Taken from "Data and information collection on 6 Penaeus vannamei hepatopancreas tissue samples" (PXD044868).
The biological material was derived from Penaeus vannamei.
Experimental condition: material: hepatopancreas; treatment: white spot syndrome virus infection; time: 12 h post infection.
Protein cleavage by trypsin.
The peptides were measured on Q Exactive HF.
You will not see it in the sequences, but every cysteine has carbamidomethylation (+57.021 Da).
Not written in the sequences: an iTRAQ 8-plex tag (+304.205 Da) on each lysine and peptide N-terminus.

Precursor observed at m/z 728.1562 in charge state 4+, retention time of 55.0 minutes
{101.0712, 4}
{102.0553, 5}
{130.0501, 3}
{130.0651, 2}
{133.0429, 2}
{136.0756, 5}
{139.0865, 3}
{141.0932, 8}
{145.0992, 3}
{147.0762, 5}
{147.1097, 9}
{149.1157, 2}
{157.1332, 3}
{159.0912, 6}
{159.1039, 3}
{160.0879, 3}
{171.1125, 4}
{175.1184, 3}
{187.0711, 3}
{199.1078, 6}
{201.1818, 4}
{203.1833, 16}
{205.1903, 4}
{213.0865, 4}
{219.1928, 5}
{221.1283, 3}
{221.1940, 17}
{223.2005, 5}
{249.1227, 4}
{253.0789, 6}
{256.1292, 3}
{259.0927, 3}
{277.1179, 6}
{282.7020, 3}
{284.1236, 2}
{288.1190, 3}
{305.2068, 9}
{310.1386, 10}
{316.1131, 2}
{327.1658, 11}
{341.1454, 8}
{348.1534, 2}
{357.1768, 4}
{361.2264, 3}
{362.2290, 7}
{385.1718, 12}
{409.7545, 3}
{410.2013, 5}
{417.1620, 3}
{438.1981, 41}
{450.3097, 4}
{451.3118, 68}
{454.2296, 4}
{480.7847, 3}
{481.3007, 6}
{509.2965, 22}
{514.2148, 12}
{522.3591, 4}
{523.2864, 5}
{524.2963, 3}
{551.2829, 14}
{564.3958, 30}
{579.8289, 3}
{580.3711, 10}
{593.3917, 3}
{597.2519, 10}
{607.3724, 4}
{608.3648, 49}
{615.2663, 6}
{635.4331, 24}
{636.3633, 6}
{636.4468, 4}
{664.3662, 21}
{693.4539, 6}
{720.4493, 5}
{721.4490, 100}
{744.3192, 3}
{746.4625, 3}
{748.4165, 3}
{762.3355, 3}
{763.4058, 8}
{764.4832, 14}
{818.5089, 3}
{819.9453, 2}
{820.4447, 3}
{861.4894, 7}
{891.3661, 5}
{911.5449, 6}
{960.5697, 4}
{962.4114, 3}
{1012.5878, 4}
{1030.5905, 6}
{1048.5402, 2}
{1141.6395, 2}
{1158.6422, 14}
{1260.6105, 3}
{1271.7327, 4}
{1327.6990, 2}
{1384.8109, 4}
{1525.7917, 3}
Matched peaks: 101.0712: imm(Q); 102.0553: imm(E); 171.1125: int PT-CO; 187.0711: int GE; 199.1078: int PT; 213.0865: int PD; 221.1283: int TF-CO; 249.1227: int TF; 256.1292: int PTG; 259.0927: int EE; 277.1179: int FE; 282.7020: y2++; 288.1190: int TGE; 310.1386: int PPD; 316.1131: int GEE; 341.1454: int PDQ; 348.1534: int FEA; 357.1768: int DQI; 362.2290: b1; 385.1718: int PTGE; 417.1620: int TGEE; 438.1981: int PPDQ; 451.3118: y1; 454.2296: int PDQI; 481.3007: a2; 509.2965: b2; 514.2148: int PTGEE; 551.2829: int PPDQI; 564.3958: y2; 580.3711: a3; 608.3648: b3; 635.4331: y3; 664.3662: y9++; 693.4539: a4; 721.4490: b4; 746.4625: y4-H2O; 763.4058: y11++; 764.4832: y4; 818.5089: b5; 819.9453: y12++; 820.4447: y12++ iso1; 911.5449: y5; 1012.5878: y6; 1030.5905: b7; 1141.6395: y7; 1158.6422: b8; 1271.7327: b9; 1327.6990: y9; 1384.8109: b10; 1525.7917: y11
Peptide call: GFVLPPDQIIPTGEETFEALK [very strong]
Modifications: only the fixed ones
Molecular formula: C121[13C]14H213N29[15N]2O39
Precursor error: -3.1 ppm
Bonds covered: 17 of 20
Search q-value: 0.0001
Taxon: Penaeus vannamei
Measured neutral mass: 2908.596 Da
Peptide ends: one end was not made by the enzyme
Order not fixed by the main ion series: P6-D7, P11-T12, G13-E14